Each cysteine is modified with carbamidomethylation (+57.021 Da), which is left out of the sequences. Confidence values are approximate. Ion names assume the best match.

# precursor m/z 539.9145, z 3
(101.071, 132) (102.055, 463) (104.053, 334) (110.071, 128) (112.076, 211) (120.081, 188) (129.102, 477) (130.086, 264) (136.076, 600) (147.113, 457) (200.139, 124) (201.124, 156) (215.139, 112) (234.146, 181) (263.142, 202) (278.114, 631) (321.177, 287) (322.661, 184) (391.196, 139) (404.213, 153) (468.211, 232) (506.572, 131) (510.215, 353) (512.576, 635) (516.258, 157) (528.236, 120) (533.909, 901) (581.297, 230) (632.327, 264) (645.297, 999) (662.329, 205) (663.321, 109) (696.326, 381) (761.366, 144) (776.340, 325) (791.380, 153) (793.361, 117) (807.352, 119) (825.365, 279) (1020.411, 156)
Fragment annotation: a1+ 101.07, imm. E 102.06, imm. M 104.05, imm. F 120.08, y1-H2O+ 129.10, y1-NH3+ 130.09, y1+ 147.11, y2+ 234.15, y3+ 321.18, b5-H2O++ 322.66, y4-CH4SO+ 404.21, y4+ 468.21, b8-H2O++ 510.22, b4-NH3+ 516.26, p-H2O+++ 533.91, y5+ 581.30, y6-CH4SO+ 632.33, b5-NH3+ 645.30, b5+ 662.33, y6+ 696.33, y7-CH4SO+ 761.37, b6-NH3+ 776.34, b6+ 793.36, y7-H2O+ 807.35, y7+ 825.37, b8-NH3+ 1020.41
Putative peptide: QFRTEMEDLM[Oxidation]SSK - 99%
Calculated monoisotopic mass: 1616.7174 Da; Bond coverage: 8 of 12; Protein's organism: Homo sapiens; Order taken from the database: Q1-E5

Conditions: The sample comes from Homo sapiens. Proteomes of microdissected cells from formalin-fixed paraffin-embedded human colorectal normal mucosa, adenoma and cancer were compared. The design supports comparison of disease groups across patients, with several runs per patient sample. Conditions of this sample: material: colorectal tissue, microdissected cells (FFPE); clinical group: adenoma. Proteolysis was carried out with trypsin. How were the ions fragmented? By HCD.